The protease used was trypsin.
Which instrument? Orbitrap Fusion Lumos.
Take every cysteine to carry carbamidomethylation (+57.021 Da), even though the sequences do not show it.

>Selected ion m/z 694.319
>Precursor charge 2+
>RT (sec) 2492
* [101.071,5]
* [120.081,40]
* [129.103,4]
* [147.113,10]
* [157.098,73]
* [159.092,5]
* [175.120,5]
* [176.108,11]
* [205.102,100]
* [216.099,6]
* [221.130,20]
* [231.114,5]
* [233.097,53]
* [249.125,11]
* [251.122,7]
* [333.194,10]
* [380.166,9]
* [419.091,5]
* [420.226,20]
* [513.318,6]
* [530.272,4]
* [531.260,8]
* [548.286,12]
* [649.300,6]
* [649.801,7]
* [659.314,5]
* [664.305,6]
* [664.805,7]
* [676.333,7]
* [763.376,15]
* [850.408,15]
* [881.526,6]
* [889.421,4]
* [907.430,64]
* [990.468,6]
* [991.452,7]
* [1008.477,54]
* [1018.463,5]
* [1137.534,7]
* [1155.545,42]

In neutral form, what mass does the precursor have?
That works out to 1386.623 Da: (m/z − 1.00728) × 2.

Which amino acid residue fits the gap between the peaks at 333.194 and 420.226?
Subtraction gives 87.032, which matches the residue mass of serine (S) (87.032).

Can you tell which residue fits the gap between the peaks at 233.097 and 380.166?
Here the gap is 147.069, a match for phenylalanine (F) with its residue mass of 147.068.

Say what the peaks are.
101.071 is immonium Q, 120.081 is immonium F, 129.103 is y1-H2O, 147.113 is y1, 159.092 is immonium W, 205.102 is a2, 216.099 is int. SQ, 221.130 is int. FT-CO, 231.114 is int. FT-H2O, 233.097 is b2, 249.125 is int. FT, 333.194 is y2, 380.166 is b3, 420.226 is y3, 530.272 is y4-H2O, 531.260 is y4-NH3, 548.286 is y4, 659.314 is y5-NH3, 763.376 is y6, 850.408 is y7, 889.421 is y8-H2O, 907.430 is y8, 990.468 is y9-H2O, 991.452 is y9-NH3, 1008.477 is y9, 1137.534 is y10-H2O, 1155.545 is y10

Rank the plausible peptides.
1) TMFTGSSQQSWK (high)

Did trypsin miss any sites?
None.